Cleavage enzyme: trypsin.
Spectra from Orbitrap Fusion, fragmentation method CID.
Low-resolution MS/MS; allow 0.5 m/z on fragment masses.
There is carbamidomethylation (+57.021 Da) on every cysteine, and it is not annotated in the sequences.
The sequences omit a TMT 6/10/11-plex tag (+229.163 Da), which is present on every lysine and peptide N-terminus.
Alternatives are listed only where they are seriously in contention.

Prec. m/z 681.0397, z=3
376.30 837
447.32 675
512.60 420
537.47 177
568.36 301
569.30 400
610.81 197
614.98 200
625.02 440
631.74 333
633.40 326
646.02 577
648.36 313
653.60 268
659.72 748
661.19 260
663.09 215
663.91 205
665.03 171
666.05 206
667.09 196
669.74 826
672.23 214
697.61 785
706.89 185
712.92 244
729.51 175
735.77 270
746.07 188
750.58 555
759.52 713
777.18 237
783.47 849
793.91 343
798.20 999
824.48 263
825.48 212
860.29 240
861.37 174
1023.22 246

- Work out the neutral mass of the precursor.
  (m/z − 1.00728) × 3 = 2040.097 Da.

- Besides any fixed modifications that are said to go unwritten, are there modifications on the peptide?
  Modifications to report: none.

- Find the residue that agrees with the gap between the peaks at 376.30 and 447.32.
  The spacing of 71.02 matches alanine (A), whose residue mass is 71.04.

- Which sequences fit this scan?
  - ISEGLMYLQENSAK - 0.99

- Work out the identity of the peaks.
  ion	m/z
b12^2	798.20
y1	376.30
b10^2	697.61
y2	447.32
b7^2	512.60
b8^2	569.30
y4	648.36
b13-H2O^2	824.48
b5	729.51

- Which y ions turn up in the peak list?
  y1, y2 and y4.